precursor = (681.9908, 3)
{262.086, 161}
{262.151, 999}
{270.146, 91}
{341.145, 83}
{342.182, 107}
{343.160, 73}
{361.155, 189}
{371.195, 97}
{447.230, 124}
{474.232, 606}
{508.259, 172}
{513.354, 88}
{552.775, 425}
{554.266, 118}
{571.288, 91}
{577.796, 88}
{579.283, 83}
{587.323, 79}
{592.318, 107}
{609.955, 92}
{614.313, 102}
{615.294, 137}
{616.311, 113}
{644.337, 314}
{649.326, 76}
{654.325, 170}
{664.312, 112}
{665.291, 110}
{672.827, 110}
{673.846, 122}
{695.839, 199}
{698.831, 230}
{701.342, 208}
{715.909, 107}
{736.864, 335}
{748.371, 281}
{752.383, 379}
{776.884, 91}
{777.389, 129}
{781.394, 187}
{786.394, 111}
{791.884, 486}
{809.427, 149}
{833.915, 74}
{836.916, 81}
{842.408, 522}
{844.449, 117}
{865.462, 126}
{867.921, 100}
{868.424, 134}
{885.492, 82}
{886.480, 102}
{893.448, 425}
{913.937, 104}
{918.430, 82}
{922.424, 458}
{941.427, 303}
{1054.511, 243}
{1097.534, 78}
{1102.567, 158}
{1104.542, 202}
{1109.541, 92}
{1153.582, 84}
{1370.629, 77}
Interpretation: SLC[+57.0215]TSVNEVIC[+57.0215]HGIPDSR (prob. 99%)
Calculated mass: 2042.9514 Da
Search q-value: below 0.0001
Source protein: Methionine aminopeptidase (map, A0AAE6KVU6)
Location: 149-166
Neutral mass: 2042.951 Da
What each peak is: [(262.151, "y2"), (474.232, "y4"), (842.408, "y15++"), (791.884, "y14++"), (922.424, "y16++"), (644.337, "y6"), (941.427, "y8"), (748.371, "y13++"), (1054.511, "y9"), (698.831, "y12++"), (361.155, "b3"), (781.394, "y7"), (262.086, "C[+57.0215]T internal"), (1153.582, "y10"), (587.323, "y5"), (343.160, "VNE internal")]

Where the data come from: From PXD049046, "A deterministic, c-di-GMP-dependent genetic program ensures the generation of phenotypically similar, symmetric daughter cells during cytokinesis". Sample: Myxococcus xanthus. Conditions of this sample: material: cells; treatment: biotin 100 µM and cephalexin 35 µg/ml; time: 4 h; medium: 1% CTT liquid medium; extract: streptavidin enrichment of biotinylated proteins, on-bead tryptic digest. For digestion, trypsin was used. Instrument and fragmentation method: Orbitrap Exploris 480, HCD.